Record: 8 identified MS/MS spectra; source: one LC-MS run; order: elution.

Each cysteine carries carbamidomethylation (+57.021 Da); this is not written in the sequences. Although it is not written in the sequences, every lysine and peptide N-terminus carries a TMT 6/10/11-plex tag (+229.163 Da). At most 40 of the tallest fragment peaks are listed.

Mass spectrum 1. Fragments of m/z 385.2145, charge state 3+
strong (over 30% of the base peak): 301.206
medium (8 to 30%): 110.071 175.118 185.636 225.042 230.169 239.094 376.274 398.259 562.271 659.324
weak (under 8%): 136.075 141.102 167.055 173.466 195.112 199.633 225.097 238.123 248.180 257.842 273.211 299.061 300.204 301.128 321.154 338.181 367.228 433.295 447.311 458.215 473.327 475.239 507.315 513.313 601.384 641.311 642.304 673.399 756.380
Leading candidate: APPPSHYR [secure, 99%]
Modifications: only the fixed ones
Mass error: -2.3 ppm
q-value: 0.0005
From protein: non-specific serine/threonine protein kinase (CTHT_0000300, G0RXT3)
Peak annotations: {"301.206": "b1", "659.324": "y5", "230.169": "whole tag", "175.118": "y1", "110.071": "Imm-H", "562.271": "y4", "398.259": "b2", "475.239": "y3", "273.211": "a1", "136.075": "Imm-Y", "338.181": "y2", "641.311": "y5-H2O", "225.097": "internal SH", "321.154": "y2-NH3", "195.112": "internal PP", "458.215": "y3-NH3", "238.123": "y3++", "301.128": "internal HY", "756.380": "y6"}

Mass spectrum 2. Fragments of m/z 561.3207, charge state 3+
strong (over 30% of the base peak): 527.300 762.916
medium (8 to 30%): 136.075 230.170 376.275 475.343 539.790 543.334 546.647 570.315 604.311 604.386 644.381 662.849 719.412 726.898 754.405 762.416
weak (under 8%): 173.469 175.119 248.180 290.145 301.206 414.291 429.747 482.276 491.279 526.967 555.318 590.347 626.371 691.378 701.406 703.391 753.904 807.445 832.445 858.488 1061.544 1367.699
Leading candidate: AIETYRDEVK [secure, 99%]
Modifications: only the fixed ones
Mass error: -2.9 ppm
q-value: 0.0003
From protein: 3-methyl-2-oxobutanoate hydroxymethyltransferase (CTHT_0040620, G0SA12)
Peak annotations: {"376.275": "y1", "230.170": "whole tag", "543.334": "b3", "475.343": "y2", "570.315": "y7++", "719.412": "y4", "644.381": "b4", "604.386": "y3", "136.075": "Imm-Y", "604.311": "b8++", "539.790": "b7++", "691.378": "y9++", "414.291": "b2", "482.276": "b6++", "301.206": "b1", "807.445": "b5", "555.318": "prec-H2O+++", "858.488": "y5-NH3", "701.406": "y4-H2O", "626.371": "b4-H2O", "429.747": "y5-NH3++", "1061.544": "b7-NH3"}

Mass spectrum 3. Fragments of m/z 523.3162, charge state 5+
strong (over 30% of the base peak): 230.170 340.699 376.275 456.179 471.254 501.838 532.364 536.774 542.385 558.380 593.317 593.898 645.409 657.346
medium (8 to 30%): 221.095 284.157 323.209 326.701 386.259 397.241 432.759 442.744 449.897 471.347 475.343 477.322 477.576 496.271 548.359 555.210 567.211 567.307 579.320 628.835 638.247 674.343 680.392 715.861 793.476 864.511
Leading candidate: FIHEQGMLAGIAIKPATK [secure, 99%]
Modifications: only the fixed ones
Mass error: -1.8 ppm
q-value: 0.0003
From protein: Ribulose-phosphate 3-epimerase (CTHT_0003090, G0RZI6)
Peak annotations: {"471.254": "b6++", "645.409": "y4", "376.275": "y1", "536.774": "b7++", "657.346": "b10++", "230.170": "whole tag", "593.898": "y7++", "593.317": "b8++", "501.838": "y5++", "542.385": "internal AIK", "558.380": "y6++", "628.835": "b9++", "477.322": "y2", "548.359": "y3", "323.209": "y4++", "442.744": "b5++", "471.347": "internal IK"}

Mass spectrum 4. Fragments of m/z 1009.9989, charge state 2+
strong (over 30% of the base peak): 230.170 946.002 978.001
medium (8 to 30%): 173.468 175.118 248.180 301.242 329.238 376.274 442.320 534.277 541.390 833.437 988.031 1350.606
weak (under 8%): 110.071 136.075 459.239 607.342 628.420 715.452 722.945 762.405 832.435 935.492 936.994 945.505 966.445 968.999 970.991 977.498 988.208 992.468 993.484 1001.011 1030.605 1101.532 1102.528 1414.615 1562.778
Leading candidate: VLVSSM(ox)TM(ox)EEIFSER [probable, 90%]
Modifications: oxidation on M6 and oxidation on M8
Mass error: -3.5 ppm
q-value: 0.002
From protein: Band 7 domain-containing protein (CTHT_0019930, G0S372)
Peak annotations: {"978.001": "prec-CH4SO++", "230.170": "whole tag", "541.390": "b3", "329.238": "b1", "442.320": "b2", "301.242": "a1", "175.118": "y1", "1414.615": "y12-CH4SO", "628.420": "b4", "715.452": "b5", "992.468": "y8-CH4SO"}

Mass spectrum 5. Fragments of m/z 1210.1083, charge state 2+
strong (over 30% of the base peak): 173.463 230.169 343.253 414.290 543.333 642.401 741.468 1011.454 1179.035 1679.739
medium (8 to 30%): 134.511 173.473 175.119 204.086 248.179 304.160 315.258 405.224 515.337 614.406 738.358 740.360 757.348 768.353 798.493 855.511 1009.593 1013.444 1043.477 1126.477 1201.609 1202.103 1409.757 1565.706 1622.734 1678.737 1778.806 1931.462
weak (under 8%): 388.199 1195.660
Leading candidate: LAEVVGGPGGQVDSGEFGEVMR [secure, 99%]
Modifications: only the fixed ones
Mass error: -1.3 ppm
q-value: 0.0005
From protein: DNA replication licensing factor MCM4 (CTHT_0057150, G0SCG6)
Peak annotations: {"543.333": "b3", "642.401": "b4", "230.169": "whole tag", "1011.454": "y9", "741.468": "b5", "343.253": "b1", "1679.739": "y17 isotope", "414.290": "b2", "855.511": "b7", "175.119": "y1", "798.493": "b6", "315.258": "a1", "1678.737": "y17", "614.406": "a4", "515.337": "a3", "738.358": "y6", "1126.477": "y10", "405.224": "y3", "1009.593": "b9", "388.199": "y3-NH3"}

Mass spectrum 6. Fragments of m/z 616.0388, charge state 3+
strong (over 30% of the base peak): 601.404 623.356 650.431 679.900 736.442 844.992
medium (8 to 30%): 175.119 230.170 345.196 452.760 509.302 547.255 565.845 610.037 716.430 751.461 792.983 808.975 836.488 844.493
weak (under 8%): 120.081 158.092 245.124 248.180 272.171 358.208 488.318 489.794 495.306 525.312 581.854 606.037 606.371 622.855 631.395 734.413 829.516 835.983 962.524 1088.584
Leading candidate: DSDKIIDILLSR [secure, 99%]
Modifications: only the fixed ones
Mass error: -1.7 ppm
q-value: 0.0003
From protein: Putative proteasome regulatory protein (CTHT_0008900, G0S065)
Peak annotations: {"623.356": "b7++", "601.404": "y5", "650.431": "y9++", "679.900": "b8++", "736.442": "b9++", "547.255": "b3", "175.119": "y1", "610.037": "prec-H2O+++", "751.461": "y11++", "509.302": "b5++", "230.170": "whole tag", "792.983": "b10++", "345.196": "b1", "452.760": "b4++", "565.845": "b6++", "716.430": "y6", "245.124": "y2-NH3", "829.516": "y7", "358.208": "y3-NH3", "488.318": "y4", "158.092": "y1-NH3"}

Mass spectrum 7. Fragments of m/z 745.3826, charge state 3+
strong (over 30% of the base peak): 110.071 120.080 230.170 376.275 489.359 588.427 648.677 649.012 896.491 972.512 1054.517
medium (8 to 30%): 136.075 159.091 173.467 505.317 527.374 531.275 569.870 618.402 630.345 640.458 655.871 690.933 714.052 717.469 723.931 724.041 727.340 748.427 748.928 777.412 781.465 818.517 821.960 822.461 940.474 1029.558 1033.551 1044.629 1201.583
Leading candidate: WDVFYNFHDYLEK [secure, 99%]
Modifications: only the fixed ones
Mass error: +0.4 ppm
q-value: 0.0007
From protein: Peptidase M20 dimerisation domain-containing protein (CTHT_0031810, G0S4V5)
Peak annotations: {"376.275": "y1", "120.080": "Imm-F", "230.170": "whole tag", "896.491": "y5", "110.071": "Imm-H", "1054.517": "b6", "781.465": "y4", "777.412": "b4", "727.340": "b9++", "618.402": "y3", "505.317": "y2", "136.075": "Imm-Y", "630.345": "b3", "940.474": "b5", "1201.583": "b7", "159.091": "Imm-W", "531.275": "b2", "1033.551": "y6"}

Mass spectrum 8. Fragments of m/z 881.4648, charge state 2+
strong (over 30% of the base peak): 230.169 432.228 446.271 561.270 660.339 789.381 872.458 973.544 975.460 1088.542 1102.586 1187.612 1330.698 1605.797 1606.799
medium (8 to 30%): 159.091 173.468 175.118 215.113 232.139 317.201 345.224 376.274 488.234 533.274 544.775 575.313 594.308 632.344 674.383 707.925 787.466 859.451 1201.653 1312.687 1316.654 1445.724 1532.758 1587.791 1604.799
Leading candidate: SDEVEWLVETIGR [secure, 99%]
Modifications: only the fixed ones
Mass error: +0.2 ppm
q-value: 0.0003
From protein: Aminotransferase-like protein (CTHT_0034100, G0S642)
Peak annotations: {"789.381": "b5", "975.460": "b6", "432.228": "b2", "1088.542": "b7", "872.458": "prec-H2O++", "230.169": "whole tag", "973.544": "y8", "561.270": "b3", "1330.698": "y11", "446.271": "y4", "1102.586": "y9", "660.339": "b4", "1187.612": "b8", "1201.653": "y10", "175.118": "y1", "1316.654": "b9", "787.466": "y7", "159.091": "Imm-W", "674.383": "y6", "575.313": "y5", "1445.724": "y12", "317.201": "b1", "533.274": "a3", "232.139": "y2", "632.344": "a4", "215.113": "y2-NH3", "345.224": "y3", "1312.687": "y11-H2O"}

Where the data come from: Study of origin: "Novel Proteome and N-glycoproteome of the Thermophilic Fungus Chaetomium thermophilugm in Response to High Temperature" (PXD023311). The sample material stems from Thermochaetoides thermophila. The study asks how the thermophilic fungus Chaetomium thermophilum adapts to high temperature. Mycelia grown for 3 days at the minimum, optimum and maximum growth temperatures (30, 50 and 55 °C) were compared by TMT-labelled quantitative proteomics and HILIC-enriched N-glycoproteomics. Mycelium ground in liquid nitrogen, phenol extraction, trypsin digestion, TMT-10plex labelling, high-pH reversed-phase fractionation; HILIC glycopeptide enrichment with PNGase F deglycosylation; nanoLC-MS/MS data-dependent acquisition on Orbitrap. Sample details: strain: CGMCC 3.17990; material: mycelium; medium: CCM medium; time: 3 days growth; temperature: 30, 50 and 55 °C mixed in one TMT set; fraction: 11. The digest was prepared with trypsin. Fragmentation: HCD; instrument: Q Exactive Plus.